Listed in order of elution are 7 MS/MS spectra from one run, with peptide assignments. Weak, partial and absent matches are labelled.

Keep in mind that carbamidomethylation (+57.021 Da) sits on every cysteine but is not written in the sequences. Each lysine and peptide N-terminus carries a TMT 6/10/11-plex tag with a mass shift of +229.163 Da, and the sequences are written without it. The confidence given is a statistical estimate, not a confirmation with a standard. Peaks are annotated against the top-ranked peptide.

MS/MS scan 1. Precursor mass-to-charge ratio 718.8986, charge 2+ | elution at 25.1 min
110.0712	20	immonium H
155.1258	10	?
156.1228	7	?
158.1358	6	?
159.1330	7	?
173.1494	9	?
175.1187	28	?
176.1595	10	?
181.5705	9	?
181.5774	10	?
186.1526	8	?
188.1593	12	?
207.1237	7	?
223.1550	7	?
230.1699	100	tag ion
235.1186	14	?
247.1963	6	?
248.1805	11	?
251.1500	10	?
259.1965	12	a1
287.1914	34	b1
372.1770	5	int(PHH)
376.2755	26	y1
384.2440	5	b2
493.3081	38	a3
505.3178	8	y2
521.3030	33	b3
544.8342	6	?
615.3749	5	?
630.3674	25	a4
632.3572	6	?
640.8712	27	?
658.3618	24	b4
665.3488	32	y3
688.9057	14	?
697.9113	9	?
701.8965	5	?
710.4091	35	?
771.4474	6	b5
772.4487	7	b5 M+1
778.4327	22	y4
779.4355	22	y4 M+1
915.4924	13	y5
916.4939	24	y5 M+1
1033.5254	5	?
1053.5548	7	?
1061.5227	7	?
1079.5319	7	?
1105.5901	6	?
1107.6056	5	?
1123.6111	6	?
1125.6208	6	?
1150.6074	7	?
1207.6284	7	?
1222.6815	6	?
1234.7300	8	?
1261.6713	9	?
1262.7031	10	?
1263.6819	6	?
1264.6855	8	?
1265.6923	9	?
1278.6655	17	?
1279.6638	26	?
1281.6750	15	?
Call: GPHHLCEK picked at isotope +1 (prob. 99%)
Bond coverage: 7 of 7 | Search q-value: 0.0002 | Protein's organism: Mus musculus | Order taken from the database: none

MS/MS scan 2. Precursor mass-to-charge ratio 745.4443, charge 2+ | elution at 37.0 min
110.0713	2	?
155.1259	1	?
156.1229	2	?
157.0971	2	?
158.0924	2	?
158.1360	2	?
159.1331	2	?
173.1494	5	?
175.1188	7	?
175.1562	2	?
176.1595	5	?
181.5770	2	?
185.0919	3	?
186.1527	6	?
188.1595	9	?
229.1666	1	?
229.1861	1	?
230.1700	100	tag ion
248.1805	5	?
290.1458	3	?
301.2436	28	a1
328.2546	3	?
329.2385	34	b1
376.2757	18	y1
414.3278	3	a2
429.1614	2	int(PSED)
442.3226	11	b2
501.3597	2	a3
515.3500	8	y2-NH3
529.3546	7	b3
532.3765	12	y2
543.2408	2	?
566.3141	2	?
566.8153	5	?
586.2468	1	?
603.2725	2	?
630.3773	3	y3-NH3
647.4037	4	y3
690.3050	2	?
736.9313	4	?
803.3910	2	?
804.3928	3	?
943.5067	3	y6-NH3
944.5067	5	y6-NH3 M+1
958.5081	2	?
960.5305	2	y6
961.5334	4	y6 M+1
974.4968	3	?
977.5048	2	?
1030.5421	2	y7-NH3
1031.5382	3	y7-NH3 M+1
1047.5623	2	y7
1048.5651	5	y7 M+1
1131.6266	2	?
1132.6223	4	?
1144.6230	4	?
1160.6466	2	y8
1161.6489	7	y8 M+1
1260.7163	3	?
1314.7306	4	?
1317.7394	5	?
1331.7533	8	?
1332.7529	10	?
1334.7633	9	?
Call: VISPSEDRK picked at isotope +1 (prob. 99%)
Bond coverage: 6 of 8 | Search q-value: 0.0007 | Protein's organism: Mus musculus | Order taken from the database: P4-E6

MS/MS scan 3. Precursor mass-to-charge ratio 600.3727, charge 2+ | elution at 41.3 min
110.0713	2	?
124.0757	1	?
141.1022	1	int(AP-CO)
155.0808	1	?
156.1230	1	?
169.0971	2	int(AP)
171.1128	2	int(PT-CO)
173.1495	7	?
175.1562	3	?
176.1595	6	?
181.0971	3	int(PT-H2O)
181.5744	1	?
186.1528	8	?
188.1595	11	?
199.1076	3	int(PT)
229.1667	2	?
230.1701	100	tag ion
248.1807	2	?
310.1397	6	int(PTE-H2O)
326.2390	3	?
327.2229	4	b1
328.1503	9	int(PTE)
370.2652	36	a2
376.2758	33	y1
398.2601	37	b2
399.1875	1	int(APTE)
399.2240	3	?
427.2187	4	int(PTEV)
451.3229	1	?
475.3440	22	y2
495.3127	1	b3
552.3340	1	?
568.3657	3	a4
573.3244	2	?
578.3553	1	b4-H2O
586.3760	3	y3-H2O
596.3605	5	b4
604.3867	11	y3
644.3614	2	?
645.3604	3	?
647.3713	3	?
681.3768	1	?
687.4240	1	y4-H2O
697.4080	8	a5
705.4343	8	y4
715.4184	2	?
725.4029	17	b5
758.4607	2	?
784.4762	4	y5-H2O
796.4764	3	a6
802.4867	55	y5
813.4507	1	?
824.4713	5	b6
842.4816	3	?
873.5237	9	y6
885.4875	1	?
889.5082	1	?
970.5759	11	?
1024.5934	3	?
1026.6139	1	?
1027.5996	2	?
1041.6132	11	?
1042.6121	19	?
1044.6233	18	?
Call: PAPTEVK (prob. 99%)
Bond coverage: 6 of 6 | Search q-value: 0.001 | Protein's organism: Mus musculus | Order taken from the database: none

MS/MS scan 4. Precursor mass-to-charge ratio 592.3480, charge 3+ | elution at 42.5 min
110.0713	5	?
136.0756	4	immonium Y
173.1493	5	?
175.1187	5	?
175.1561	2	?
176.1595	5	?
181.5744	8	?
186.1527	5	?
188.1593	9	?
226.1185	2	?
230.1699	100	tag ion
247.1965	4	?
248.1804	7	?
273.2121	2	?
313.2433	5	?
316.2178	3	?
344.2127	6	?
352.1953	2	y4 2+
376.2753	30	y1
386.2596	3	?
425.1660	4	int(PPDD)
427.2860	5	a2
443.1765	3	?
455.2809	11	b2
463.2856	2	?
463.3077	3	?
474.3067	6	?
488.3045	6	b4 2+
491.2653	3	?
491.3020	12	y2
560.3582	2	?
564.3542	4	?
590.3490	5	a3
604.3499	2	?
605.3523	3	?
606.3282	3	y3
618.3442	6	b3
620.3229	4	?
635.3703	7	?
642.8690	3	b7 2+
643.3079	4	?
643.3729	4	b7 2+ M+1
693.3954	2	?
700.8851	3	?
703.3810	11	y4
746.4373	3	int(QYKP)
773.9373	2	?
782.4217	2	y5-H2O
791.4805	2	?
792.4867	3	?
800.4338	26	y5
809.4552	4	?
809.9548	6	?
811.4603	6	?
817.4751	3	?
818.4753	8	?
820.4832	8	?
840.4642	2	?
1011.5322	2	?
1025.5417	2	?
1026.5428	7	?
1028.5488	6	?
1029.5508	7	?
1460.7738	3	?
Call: PQYKPPDDK (prob. 99%)
Bond coverage: 7 of 8 | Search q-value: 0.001 | Protein's organism: Mus musculus | Order taken from the database: P1-Q2

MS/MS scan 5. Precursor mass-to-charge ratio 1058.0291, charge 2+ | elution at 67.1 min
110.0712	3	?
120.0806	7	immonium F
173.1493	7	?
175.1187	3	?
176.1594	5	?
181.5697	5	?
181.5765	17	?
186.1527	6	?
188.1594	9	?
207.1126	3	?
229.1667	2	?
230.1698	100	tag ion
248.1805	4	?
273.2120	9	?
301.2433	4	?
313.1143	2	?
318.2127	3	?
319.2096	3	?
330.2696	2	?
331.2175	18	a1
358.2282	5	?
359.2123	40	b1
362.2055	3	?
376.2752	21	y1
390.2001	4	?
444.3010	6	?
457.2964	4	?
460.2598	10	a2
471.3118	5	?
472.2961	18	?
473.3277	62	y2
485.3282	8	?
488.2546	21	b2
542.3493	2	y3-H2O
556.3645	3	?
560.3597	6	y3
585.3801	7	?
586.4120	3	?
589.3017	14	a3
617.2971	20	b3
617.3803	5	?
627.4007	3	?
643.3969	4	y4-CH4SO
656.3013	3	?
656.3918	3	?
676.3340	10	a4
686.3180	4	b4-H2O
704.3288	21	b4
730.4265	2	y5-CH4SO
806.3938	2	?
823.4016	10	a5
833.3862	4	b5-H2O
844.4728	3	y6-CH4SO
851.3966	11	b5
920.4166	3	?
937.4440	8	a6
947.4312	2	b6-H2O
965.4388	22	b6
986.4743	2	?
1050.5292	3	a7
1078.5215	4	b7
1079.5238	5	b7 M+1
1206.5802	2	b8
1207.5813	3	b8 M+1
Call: EEESFNIQNSM(ox)SPK picked at isotope +1 (prob. 99%)
Bond coverage: 11 of 13 | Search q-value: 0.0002 | Protein's organism: Mus musculus | Order taken from the database: N9-M11

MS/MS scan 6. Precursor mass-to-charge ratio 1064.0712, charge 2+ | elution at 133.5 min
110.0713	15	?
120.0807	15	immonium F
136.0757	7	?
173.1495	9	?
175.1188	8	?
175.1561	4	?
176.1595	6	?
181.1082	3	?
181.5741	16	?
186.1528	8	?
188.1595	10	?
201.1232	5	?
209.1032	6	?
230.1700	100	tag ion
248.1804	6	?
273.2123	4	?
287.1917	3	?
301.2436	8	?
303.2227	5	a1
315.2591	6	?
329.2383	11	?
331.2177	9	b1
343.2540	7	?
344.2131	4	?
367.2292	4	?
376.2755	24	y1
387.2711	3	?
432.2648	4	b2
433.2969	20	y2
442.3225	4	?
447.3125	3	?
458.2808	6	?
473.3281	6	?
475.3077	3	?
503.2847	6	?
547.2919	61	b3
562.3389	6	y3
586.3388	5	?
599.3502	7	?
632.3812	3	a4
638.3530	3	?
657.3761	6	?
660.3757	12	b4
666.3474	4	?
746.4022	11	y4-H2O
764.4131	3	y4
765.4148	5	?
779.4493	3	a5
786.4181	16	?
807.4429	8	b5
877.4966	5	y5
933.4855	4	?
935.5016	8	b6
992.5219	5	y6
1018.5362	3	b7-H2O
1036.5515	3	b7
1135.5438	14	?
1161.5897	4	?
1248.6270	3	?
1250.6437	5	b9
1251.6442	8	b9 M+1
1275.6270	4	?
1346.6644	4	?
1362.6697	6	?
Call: TTDIFQTVDLW(ox)EGK (prob. 90%)
Bond coverage: 13 of 13 | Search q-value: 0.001 | Order taken from the database: none

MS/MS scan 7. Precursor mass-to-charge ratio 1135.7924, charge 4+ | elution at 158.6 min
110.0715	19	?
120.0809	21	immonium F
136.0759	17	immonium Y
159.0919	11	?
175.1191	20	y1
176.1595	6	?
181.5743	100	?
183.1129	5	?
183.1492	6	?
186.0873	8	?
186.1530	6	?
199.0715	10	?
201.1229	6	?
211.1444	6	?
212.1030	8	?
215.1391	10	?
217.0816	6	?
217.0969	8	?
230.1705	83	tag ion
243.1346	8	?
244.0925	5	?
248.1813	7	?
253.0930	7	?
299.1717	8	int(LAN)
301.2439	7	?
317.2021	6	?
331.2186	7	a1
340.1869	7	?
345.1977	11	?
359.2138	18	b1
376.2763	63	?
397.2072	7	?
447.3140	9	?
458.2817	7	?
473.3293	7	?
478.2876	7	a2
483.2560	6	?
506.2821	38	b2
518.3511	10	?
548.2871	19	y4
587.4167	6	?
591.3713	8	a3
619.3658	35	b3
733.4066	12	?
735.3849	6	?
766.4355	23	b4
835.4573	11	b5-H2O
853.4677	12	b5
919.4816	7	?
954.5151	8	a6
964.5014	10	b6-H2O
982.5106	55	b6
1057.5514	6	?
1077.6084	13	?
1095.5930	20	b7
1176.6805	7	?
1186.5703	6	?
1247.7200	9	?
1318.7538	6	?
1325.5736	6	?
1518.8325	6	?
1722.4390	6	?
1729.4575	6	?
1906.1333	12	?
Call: EFIFSELLANLYSCGDQNTLM(ox)EESAEQAQRRDEMLR picked at isotope +1 (prob. 80%); or EFIFSELLANLYSCGDQNTLMEESAEQAQRRDEM(ox)LR picked at isotope +1 (prob. 5%)
Protein's organism: Mus musculus

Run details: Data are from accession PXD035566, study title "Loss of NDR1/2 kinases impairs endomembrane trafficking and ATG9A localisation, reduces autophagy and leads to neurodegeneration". Biological source: Mus musculus. The sample was digested using trypsin. Which instrument and fragmentation? Orbitrap Eclipse and HCD.